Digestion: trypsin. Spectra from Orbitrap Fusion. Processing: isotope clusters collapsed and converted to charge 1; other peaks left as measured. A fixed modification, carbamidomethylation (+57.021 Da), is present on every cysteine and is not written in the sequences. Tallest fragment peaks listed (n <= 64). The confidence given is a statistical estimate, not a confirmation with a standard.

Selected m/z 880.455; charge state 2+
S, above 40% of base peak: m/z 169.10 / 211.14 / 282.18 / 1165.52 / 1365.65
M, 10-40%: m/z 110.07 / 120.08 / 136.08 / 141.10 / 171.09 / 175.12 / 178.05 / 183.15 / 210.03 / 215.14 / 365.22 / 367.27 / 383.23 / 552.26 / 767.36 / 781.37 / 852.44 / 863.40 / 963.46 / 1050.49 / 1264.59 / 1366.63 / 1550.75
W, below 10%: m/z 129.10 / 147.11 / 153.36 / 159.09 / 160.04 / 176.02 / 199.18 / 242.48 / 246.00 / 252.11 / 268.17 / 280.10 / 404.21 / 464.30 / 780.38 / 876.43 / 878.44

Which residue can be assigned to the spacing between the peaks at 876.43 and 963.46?
They sit 87.03 apart, and that matches serine (S) (residue mass 87.03).

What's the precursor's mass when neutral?
1758.895 Da [(m/z − 1.00728) × 2].

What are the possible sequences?
LPAITVDSSNNTLAGMR
Estimated confidence: 99%

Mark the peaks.
141.10  int. PA-CO
169.10  int. PA
175.12  y1+
183.15  a2+
211.14  b2+
282.18  b3+
383.23  int. PAIT
876.43  y8+
963.46  y9+
1050.49  y10+
1165.52  y11+
1264.59  y12+
1365.65  y13+

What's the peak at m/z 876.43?
The identity of the m/z 876.43 peak is y8+: the last 8 residues (NNTLAGMR), charge 1+.

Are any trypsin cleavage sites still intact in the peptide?
There are none.

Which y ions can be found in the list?
y1, y8, y9, y10, y11, y12 and y13.

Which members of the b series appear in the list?
b2 and b3.